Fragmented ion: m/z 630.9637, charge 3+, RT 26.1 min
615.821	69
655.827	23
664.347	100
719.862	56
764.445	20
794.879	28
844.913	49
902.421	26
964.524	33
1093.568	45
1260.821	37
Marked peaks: 764.445 y6+ | 964.524 y8+ | 1093.568 y9+ | 615.821 y10++ | 664.347 y11++ | 844.913 y14++ | 902.421 y15++ | 655.827 y11-NH3++ | 719.862 y12-H2O++
Proposed sequence: SDTMEPHEAETFVNKR
ID confidence: 90%
PTMs: none
Theoretical neutral mass: 1889.8578 Da
Share of listed intensity explained: 87%
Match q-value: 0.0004
Precursor neutral mass: 1889.869 Da
Residues the ladder does not order: T3-E5, A9-E10, T11-R16

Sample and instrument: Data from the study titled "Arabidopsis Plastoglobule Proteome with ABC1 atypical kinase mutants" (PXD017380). Sample: Arabidopsis thaliana. The enzyme used for digestion was trypsin. Mass spectrometer: Q Exactive.